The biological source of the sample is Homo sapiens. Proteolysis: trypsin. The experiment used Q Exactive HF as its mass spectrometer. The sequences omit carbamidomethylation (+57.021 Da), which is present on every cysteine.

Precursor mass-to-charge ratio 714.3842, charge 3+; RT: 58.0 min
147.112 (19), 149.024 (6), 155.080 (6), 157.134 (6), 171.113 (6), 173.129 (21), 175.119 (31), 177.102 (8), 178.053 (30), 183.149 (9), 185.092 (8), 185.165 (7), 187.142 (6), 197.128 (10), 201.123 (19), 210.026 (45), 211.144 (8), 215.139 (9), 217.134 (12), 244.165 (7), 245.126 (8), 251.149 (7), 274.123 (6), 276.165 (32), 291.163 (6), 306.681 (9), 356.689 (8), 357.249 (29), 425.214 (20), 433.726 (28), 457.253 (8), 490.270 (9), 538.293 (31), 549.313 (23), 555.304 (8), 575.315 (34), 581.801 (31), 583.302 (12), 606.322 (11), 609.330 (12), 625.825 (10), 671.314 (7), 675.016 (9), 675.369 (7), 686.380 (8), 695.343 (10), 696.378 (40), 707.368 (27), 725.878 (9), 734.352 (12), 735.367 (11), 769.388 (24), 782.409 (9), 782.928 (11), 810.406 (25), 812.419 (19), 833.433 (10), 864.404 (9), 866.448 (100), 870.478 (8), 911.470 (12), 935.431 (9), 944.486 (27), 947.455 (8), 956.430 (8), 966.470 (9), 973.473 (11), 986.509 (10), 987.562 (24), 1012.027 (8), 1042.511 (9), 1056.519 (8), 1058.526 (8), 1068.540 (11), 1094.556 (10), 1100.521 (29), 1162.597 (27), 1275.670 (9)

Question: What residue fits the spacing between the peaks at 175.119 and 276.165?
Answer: Subtraction gives 101.046, which matches the residue mass of threonine (T) (101.048).

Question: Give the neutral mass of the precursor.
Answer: Take the m/z, subtract 1.00728, multiply what remains by 3, and you get 2140.131 Da.

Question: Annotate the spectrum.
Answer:
| m/z | ion |
|---|---|
| 175.119 | y_1+ +R |
| 276.165 | y_2+ +T |
| 575.315 | y_5+ +GLE |
| 356.689 | y_6++ +H |
| 769.388 | y_7+ +G |
| 866.448 | y_8+ +P |
| 433.726 | y_8++ |
| 490.270 | y_9++ +L |
| 1094.556 | y_10+ +N[+0.9840] |
| 583.302 | b_5+ |
| 696.378 | b_6+ +L |
| 833.433 | b_7+ +H |
| 1162.597 | b_10+ +TLN[+0.9840] |
| 581.801 | b_10++ |
| 1275.670 | b_11+ +L |
| 812.419 | b_15++ |
| 695.343 | y_6-NH3+ |
| 425.214 | y_8-NH3++ |
| 177.102 | a_2+ |
| 555.304 | a_5+ |

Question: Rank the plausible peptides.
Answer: GFQHLLHTLN[+0.9840]LPGHGLETR
Estimated probability: 99%

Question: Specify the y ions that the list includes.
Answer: y1, y2, y5, y6, y7, y8, y9 and y10.

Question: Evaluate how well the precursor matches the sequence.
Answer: Computed m/z 714.3799, giving +6.1 ppm error.

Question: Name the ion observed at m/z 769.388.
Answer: It is y_7+ at m/z 769.388: the last 7 residues (GHGLETR), charge 1+.

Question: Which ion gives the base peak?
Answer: m/z 866.448 is y_8+: the last 8 residues (PGHGLETR), charge 1+.